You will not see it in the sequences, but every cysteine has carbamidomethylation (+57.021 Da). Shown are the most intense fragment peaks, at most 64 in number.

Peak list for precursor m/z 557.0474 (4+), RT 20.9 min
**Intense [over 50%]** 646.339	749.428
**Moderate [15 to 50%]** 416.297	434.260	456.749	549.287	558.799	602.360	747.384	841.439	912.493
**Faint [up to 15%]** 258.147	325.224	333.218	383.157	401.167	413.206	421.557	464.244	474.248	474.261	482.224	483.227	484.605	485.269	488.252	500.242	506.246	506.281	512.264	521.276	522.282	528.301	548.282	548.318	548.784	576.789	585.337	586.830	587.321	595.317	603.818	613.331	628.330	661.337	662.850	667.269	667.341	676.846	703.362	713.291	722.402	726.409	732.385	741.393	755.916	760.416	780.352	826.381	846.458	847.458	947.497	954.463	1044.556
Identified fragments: y6 646.339 | y7 747.384 | y5 549.287 | y4 434.260 | y10 1044.556 | b5 587.321 | y9++ 474.261 | int(PDTS) 401.167 | y8 846.458 | y11++ 586.830 | int(VTPD) 413.206 | y17+++ 628.330 | y3 333.218 | y9 947.497 | int(KDMI) 488.252
Match: VKDMIEHSLKPTVTPDTSVK [secure]
Calculated mass: 2224.1773 Da
Precursor mass error: -7.6 ppm
Matched intensity: 33%
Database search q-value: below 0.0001
Order taken from the database: V1-D3, M4-I5, E6-L9, S18-K20
Likely co-fragmented peptide: AEYFADIRK, charge 2, m/z 556.79; its peaks: y3 416.297 | y5 602.360 | y6 749.428 | y7 912.493

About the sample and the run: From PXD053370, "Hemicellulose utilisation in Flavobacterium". The sample analysed here came from Flavobacterium sp. F52. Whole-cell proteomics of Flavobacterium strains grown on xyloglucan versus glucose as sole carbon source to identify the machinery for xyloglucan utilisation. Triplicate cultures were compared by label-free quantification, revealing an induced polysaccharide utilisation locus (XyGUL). Sample conditions: strain: DSM2064 (UW101); material: whole cells; medium: minimal A medium with glucose. The digesting enzyme was trypsin. Tandem mass spectra were obtained on Orbitrap Fusion.